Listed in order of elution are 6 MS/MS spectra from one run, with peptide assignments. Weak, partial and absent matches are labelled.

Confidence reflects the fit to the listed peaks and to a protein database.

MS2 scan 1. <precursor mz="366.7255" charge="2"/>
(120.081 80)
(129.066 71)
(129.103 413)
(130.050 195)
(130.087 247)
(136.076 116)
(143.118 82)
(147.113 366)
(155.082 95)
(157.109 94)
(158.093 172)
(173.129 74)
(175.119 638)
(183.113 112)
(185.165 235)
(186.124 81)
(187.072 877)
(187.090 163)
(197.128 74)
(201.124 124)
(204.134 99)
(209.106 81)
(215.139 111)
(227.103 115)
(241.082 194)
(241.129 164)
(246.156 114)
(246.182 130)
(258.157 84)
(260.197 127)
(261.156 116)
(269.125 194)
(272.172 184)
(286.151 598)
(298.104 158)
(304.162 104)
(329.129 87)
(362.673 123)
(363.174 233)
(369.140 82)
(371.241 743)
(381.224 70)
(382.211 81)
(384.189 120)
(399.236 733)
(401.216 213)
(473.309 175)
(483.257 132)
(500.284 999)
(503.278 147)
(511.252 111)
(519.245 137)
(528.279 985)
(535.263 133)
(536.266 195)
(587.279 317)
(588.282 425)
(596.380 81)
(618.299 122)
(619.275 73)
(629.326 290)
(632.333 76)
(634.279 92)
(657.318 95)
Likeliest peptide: unassigned

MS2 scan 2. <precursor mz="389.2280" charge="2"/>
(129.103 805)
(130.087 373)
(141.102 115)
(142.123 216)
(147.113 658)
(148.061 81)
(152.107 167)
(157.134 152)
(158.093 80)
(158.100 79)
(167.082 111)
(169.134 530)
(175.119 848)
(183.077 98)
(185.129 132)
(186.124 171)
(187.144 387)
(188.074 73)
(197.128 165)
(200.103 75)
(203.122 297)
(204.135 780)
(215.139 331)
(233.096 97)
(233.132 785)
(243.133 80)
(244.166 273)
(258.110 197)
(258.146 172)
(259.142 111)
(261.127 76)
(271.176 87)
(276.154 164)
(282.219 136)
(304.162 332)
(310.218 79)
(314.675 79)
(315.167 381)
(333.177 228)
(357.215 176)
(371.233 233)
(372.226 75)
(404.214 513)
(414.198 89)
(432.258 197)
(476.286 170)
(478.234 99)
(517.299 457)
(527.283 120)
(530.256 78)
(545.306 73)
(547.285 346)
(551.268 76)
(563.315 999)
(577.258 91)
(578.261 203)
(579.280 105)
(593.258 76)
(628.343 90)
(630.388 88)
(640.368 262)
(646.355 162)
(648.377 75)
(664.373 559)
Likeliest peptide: LTSSTLR - 85% / anything else - 15%
Modifications: none | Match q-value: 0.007
Labelled peaks: 158.093 [y1-NH3] | 175.119 [y1] | 187.144 [a2] | 197.128 [b2-H2O] | 215.139 [b2] | 271.176 [y2-NH3] | 372.226 [y3-NH3] | 476.286 [y4] | 545.306 [y5-H2O] | 563.315 [y5] | 646.355 [y6-H2O]

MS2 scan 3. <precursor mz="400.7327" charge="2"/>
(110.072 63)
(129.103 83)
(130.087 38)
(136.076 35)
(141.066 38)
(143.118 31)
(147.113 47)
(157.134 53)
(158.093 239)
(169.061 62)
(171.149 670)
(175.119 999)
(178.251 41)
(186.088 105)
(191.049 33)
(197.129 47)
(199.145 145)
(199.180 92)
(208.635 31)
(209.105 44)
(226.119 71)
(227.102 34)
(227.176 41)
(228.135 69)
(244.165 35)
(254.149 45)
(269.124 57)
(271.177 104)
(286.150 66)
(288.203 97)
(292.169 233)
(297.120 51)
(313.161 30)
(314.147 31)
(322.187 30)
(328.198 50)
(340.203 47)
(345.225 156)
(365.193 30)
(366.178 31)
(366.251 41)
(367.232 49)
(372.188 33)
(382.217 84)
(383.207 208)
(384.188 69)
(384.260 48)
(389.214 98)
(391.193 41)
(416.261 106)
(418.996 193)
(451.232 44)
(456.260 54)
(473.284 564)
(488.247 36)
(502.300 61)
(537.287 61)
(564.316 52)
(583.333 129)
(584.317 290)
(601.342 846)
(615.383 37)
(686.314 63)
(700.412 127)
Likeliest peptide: ANLINQK - 50% / NALNQIK - 5% / anything else - 45%
Different peptides fit this precursor.
Labelled peaks, taking the likeliest candidate: 129.103 [y1-H2O] | 130.087 [y1-NH3] | 147.113 [y1] | 158.093 [a2] | 169.061 [b2-NH3] | 186.088 [b2] | 271.177 [a3] | 372.188 [y3-NH3] | 389.214 [y3] | 502.300 [y4] | 615.383 [y5]
Apparently also in the isolation window: VVQGAGLR (2+), giving 175.119 [y1] | 199.145 [b2] | 288.203 [y2] | 345.225 [y3] | 416.261 [y4] | 473.284 [y5] | 601.342 [y6] | 700.412 [y7]

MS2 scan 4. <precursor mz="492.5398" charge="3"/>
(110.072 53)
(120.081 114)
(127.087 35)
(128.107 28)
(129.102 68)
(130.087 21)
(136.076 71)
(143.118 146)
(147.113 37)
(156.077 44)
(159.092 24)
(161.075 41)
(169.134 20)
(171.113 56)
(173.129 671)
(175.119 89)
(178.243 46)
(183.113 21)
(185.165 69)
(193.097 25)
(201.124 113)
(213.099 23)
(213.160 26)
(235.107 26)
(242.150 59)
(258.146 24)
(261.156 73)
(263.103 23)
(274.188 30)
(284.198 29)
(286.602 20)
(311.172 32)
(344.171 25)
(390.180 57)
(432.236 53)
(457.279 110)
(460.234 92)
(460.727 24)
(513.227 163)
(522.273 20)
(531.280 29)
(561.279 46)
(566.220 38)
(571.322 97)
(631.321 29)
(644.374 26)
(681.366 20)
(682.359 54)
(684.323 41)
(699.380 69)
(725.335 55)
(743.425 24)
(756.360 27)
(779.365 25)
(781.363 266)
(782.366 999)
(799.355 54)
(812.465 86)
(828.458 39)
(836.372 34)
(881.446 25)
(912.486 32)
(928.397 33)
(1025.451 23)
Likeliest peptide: not identified

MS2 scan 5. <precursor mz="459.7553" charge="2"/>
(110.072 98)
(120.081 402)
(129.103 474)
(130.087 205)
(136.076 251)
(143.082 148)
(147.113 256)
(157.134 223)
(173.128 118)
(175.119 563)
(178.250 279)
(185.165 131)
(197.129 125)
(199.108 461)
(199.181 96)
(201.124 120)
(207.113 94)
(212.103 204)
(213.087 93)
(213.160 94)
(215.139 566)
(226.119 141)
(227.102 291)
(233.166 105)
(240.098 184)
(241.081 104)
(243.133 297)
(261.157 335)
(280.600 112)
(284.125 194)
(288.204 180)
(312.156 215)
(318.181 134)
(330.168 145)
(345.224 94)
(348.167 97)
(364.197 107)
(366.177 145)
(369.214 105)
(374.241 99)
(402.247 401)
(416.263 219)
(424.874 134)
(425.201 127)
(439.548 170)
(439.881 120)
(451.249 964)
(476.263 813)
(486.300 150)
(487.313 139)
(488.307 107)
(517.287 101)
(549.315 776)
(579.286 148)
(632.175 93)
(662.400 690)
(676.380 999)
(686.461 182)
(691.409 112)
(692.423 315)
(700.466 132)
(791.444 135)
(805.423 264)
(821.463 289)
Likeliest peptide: LESIPGFR - 75% / anything else - 25%
Labelled peaks: 120.081 [immonium F] | 175.119 [y1] | 215.139 [a2] | 243.133 [b2] | 312.156 [b3-H2O] | 330.168 [b3] | 476.263 [y4] | 676.380 [y6] | 805.423 [y7]
Apparently also in the isolation window: QELFNLR (2+), giving 288.204 [y2] | 402.247 [y3] | 549.315 [y4] | 662.400 [y5] | 791.444 [y6]

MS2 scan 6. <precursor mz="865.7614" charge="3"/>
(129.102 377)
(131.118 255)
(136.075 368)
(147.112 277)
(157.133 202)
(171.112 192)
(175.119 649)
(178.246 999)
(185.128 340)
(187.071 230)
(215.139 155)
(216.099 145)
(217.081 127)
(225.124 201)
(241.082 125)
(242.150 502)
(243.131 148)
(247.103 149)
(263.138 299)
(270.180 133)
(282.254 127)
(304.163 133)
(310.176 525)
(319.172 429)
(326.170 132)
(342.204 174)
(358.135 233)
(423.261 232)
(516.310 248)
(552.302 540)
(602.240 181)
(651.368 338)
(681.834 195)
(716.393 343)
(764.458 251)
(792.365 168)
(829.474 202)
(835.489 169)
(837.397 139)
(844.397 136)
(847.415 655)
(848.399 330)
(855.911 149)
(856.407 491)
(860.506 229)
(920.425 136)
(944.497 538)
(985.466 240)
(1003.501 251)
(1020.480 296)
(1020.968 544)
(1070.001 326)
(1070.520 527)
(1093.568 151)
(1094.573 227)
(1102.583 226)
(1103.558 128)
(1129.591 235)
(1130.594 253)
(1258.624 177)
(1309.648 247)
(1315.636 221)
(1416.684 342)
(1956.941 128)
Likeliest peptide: IQNTLEKDNTESEEEALVEIYK - 99%
Modifications: none | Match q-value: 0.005
Labelled peaks: 129.102 [y1-H2O] | 136.075 [immonium Y] | 147.112 [y1] | 225.124 [b2-NH3] | 242.150 [b2] | 310.176 [y2] | 342.204 [internal LVE] | 423.261 [y3] | 552.302 [y4] | 651.368 [y5] | 764.458 [y6] | 835.489 [y7] | 1070.001 [y18²⁺] | 1093.568 [y9] | 1309.648 [y11]

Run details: The sample analysed here came from Moorella thermoacetica ATCC 39073. The sample: strain: ATCC 39073. Digestion protease: trypsin. Fragmentation by HCD; spectra measured on Orbitrap Fusion Lumos.